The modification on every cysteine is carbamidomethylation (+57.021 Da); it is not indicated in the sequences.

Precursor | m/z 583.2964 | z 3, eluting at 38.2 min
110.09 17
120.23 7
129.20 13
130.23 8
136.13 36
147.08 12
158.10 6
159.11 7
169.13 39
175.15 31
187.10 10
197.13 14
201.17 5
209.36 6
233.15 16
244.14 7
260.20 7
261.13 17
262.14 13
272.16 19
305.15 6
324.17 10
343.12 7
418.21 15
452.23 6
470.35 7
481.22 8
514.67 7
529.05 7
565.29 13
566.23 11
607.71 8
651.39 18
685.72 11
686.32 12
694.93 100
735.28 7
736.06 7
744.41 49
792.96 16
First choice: YPVSSSVASHVTDSRR - 99%
Theoretical neutral mass: 1746.8649 Da; Share of listed intensity explained: 57%; Observed mass: 1746.867 Da; Stretches of unproven order: S6-V7, A8-D13, S14-R15
Marked peaks: 175.15 = y1; 418.21 = y3; 514.67 = y9²⁺; 607.71 = y11²⁺; 651.39 = y12²⁺; 694.93 = y13²⁺; 744.41 = y14²⁺; 792.96 = y15²⁺; 529.05 = y15³⁺; 261.13 = b2; 158.10 = y1-NH3; 470.35 = y8-H2O²⁺; 233.15 = a2; 110.09 = H immonium; 136.13 = Y immonium

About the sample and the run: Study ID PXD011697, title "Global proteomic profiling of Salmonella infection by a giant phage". Biological source: Salmonella phage SPN3US. Experimental condition: material: cells; medium: M9CA medium with glucose. For digestion, trypsin was used. Acquisition was done on Orbitrap Fusion Lumos. MS2 resolution: low (0.5 m/z tolerance).